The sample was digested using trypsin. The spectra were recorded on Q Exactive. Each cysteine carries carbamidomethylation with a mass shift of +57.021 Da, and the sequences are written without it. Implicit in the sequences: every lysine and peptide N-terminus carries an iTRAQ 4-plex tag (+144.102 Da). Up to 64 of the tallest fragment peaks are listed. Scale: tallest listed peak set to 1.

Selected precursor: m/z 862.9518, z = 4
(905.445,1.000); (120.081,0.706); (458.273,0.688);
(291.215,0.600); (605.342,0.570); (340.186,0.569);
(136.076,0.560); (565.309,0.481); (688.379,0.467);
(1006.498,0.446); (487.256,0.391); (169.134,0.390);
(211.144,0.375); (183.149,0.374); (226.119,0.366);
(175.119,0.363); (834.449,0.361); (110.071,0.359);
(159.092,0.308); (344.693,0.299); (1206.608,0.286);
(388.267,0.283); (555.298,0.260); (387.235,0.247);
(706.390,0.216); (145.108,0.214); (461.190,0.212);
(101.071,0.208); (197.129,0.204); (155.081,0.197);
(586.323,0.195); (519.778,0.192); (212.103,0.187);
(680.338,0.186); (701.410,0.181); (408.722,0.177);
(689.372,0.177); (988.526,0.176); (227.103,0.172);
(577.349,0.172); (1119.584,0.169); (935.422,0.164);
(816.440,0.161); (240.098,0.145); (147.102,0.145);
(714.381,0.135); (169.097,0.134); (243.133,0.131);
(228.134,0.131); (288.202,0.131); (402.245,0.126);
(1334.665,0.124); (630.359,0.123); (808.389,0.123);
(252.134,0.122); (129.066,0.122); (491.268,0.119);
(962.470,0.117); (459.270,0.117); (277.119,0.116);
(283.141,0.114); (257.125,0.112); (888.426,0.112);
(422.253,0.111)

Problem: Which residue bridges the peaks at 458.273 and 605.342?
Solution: Difference 147.069, in line with phenylalanine (F) (residue mass 147.068).

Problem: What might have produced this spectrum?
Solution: LEAFTQATPVPLEFVQQAQSLTPQDYNLR
Estimated probability: 99%

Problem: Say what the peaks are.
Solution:
905.445	y7+
120.081	imm. F
458.273	b3+
605.342	b4+
340.186	int PLE
136.076	imm. Y
565.309	y4+
688.379	b5-H2O+
1006.498	y8+
487.256	int PLEF
169.134	int PV-CO
211.144	int PL
183.149	int PL-CO
226.119	int PQ
175.119	y1+
834.449	b6+
1206.608	y10+
387.235	b2+
706.390	b5+
145.108	cleaved tag
101.071	imm. Q
197.129	int PV
586.323	int PLEFV
680.338	y5+
988.526	b8-H2O+
577.349	a4+
1119.584	y9+
816.440	b6-H2O+
714.381	int PLEFVQ
243.133	int LE
228.134	int VQ
288.202	y2+
402.245	y3+
1334.665	y11+
808.389	y6+
277.119	int EF
257.125	int QQ
888.426	y7-NH3+

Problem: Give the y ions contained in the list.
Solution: y1, y2, y3, y4, y5, y6, y7, y8, y9, y10 and y11.

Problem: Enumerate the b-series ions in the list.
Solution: b2, b3, b4, b5 and b6.